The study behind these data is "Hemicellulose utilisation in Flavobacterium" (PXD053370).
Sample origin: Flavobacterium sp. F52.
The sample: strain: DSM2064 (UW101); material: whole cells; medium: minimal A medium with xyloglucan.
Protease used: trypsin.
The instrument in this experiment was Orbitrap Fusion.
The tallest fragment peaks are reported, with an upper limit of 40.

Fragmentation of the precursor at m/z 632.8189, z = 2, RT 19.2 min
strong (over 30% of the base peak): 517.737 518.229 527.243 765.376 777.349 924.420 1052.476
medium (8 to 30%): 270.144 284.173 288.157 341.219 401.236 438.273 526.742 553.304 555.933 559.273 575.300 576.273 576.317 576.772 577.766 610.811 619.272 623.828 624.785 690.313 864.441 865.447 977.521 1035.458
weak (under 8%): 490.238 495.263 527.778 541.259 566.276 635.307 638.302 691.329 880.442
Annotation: 284.173 (y2); 575.300 (y4); 690.313 (y5); 777.349 (y6); 924.420 (y7); 1052.476 (y8); 526.742 (y8++); 576.273 (y9++); 341.219 (b3); 1035.458 (y8-NH3); 517.737 (y8-H2O++); 518.229 (y8-NH3++); 576.772 (y9++ M+1)
Peptide matches:
  LVQFSDQYHK: 0.99
PTMs: none
Elemental formula: C58H85N15O17
Theoretical neutral mass: 1263.6248 Da
Intensity explained: 54%
Bonds covered: 7 of 9
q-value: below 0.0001
Neutral mass: 1263.623 Da
Stretches of unproven order: Q7-Y8, H9-K10